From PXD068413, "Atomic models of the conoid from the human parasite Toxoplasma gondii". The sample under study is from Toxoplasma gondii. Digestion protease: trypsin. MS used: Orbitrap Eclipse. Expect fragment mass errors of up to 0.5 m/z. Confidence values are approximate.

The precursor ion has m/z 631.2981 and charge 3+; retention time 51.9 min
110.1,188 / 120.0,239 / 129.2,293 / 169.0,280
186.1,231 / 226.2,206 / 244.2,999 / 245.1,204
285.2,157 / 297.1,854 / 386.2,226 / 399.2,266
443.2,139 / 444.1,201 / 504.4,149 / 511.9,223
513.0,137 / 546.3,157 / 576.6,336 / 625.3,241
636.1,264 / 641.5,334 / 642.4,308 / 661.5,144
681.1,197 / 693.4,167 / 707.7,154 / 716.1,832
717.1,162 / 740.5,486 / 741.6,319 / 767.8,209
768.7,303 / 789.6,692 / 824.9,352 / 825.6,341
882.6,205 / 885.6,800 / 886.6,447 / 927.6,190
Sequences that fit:
* EGQFC[+57.0215]TFHPAVNPYPK, 99%
Theoretical neutral mass: 1890.8723 Da
Error: +0.1 ppm
Intensity explained: 59%
Bond coverage: 6 of 15
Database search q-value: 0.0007
Protein: Uncharacterized protein (TGME49_225020, S8G5Q1)
Residues: 566-581
Measured neutral mass: 1890.872 Da
Order not fixed by the main ion series: E1-Q3, T6-F7, P9-Y14, P15-K16
Peaks accounted for:
mz,ion
110.1,H immonium
120.0,F immonium
129.2,y1-H2O
169.0,b2-H2O
226.2,y2-H2O
244.2,y2
297.1,b3-H2O
443.2,y8++
444.1,b4-H2O
504.4,y4 or b8++
511.9,y9++
625.3,precursor-H2O+++
636.1,y11++
716.1,y12++
789.6,y13++
824.9,b14++
885.6,y8
886.6,y8 isotope